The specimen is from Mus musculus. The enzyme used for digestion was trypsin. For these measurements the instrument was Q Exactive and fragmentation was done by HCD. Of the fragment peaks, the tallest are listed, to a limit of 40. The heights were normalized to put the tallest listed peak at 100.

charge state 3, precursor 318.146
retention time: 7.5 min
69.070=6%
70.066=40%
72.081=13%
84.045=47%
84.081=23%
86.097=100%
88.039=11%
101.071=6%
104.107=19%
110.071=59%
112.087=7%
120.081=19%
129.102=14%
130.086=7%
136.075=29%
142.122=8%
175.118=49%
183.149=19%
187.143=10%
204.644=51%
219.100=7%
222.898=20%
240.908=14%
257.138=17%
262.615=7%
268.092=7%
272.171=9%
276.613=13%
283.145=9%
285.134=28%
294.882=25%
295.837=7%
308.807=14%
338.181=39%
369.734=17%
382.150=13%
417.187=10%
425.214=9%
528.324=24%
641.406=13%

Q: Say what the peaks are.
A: 175.118 is y1 +R; 338.181 is y2 +Y; 425.214 is y3 +S; 285.134 is b2 +HF; 382.150 is b3-H2O; 257.138 is a2; 84.045 is immonium Q-NH3; 88.039 is immonium D; 101.071 is immonium Q; 110.071 is immonium H; 112.087 is immonium R-NH3; 120.081 is immonium F; 136.075 is immonium Y

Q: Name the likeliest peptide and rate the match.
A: HFDQSYR (high)